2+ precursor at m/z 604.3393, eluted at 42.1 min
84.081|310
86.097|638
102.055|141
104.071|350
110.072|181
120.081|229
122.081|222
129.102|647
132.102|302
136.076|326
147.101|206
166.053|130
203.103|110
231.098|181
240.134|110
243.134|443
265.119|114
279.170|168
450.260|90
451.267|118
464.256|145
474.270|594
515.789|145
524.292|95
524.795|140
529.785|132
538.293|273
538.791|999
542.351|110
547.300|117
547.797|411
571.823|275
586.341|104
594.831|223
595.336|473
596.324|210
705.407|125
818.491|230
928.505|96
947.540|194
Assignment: REKKYLEEL
Confidence: 99%
PTMs: none; Calculated mass: 1206.6608 Da; Bond coverage: 5 of 8; Protein match: Coiled-coil domain-containing protein 92 (CCDC92, Q53HC0); Protein positions: 126-134; Observed mass: 1206.664 Da; Stretches of unproven order: R1-K4
Fragment ions: K-NH3 immonium (84.081), L/I immonium (86.097), E immonium (102.055), y1 (132.102), Y immonium (136.076), y2-H2O (243.134), b7^2+ (474.270), b8-H2O^2+ (529.785), b8^2+ (538.791), b4 (542.351), prec-H2O^2+ (595.336), b5 (705.407), b6 (818.491), b7 (947.540)

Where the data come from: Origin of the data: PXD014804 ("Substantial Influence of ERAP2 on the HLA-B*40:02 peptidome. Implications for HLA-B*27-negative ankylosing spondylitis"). Organism(s): Homo sapiens. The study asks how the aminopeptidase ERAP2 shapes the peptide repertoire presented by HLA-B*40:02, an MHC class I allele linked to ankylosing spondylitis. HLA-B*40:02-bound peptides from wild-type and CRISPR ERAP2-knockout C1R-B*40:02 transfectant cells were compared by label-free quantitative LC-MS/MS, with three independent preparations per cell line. The sample: strain: HMy2.C1R transfected with HLA-B*40:02; material: B lymphoblastoid cells; extract: HLA class I-bound peptides (W6/32 immunoaffinity, acid elution). No enzymatic digestion preceded the measurement of these peptides. Acquired on Q Exactive with HCD.